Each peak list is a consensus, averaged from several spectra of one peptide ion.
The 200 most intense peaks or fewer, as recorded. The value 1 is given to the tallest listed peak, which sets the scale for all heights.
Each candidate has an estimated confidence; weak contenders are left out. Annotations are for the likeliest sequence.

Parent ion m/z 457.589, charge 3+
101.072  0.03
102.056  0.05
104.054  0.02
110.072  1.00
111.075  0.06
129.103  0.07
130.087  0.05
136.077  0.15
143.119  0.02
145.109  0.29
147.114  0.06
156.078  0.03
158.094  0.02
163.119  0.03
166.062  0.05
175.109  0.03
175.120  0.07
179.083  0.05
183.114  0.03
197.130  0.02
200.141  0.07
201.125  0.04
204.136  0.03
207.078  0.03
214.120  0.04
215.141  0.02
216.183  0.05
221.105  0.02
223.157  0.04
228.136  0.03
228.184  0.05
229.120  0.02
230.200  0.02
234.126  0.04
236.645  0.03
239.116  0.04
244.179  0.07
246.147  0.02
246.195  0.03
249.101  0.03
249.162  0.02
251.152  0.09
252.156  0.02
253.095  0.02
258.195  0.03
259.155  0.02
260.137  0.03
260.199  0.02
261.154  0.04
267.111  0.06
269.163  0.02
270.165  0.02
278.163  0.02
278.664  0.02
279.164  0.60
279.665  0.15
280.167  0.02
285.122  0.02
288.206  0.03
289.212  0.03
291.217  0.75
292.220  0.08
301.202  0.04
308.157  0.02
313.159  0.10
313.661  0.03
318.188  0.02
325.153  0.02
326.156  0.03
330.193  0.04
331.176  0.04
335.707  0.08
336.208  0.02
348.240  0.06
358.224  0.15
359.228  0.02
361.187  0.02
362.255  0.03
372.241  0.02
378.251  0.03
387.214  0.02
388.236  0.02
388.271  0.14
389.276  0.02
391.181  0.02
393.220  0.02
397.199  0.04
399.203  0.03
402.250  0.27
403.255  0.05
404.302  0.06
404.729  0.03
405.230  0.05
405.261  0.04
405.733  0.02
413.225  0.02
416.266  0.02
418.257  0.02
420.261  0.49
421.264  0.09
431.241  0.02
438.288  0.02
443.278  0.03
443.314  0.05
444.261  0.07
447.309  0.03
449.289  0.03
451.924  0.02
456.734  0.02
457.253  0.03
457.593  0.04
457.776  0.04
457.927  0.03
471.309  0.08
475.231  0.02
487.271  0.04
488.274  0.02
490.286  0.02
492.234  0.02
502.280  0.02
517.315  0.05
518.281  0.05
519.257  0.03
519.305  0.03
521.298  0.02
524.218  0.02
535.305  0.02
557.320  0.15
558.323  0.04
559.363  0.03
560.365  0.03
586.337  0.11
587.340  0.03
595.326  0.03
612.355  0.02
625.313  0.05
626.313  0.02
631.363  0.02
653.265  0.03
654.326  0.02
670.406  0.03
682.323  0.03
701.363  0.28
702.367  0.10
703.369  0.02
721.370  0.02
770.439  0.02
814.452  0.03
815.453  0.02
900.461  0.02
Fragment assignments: 291.217 is y1 +K(itraq4), 420.261 is y2 +E, 557.320 is y3 +H, 279.164 is y3++, 670.406 is y4 +L, 335.707 is y4++, 393.220 is y5++ +D, 900.461 is y6 +D, 244.179 is b1 +(itraq4)-V, 358.224 is b2 +N, 471.309 is b3 +I, 586.337 is b4 +D, 701.363 is b5 +D, 814.452 is b6 +L, 402.250 is y2-H2O, 216.183 is a1, 443.314 is a3, 457.593 is precursor+++, 200.141 is int. NI-CO, 201.125 is int. ID-CO, 223.157 is int. LH-CO, 228.136 is int. NI, 229.120 is int. ID, 239.116 is int. HE-CO, 249.101 is int. HE-H2O, 251.152 is int. LH, 267.111 is int. HE, 102.056 is immonium E, 110.072 is immonium H, 145.109 is cleaved tag, 111.075 is immonium H iso1, 252.156 is int. LH iso1, 279.665 is y3++ iso1, 280.167 is y3++ iso2, 292.220 is y1 iso1, 336.208 is y4++ iso1, 359.228 is b2 iso1, 403.255 is y2-H2O iso1, 421.264 is y2 iso1, 457.927 is precursor+++ iso1, 558.323 is y3 iso1, 587.340 is b4 iso1, 702.367 is b5 iso1, 703.369 is b5 iso2, 815.453 is b6 iso1
Top candidate: (itraq4)-VNIDDLHEK(itraq4), near certain
Mods: an iTRAQ 4-plex tag on the N-terminus and an iTRAQ 4-plex tag on K9 | Chemical formula: C54[13C]6H99N15[15N]2O19 | Bond coverage: 8 of 8

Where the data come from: The sample material stems from Plasmodium falciparum. MS/MS fragmentation: HCD.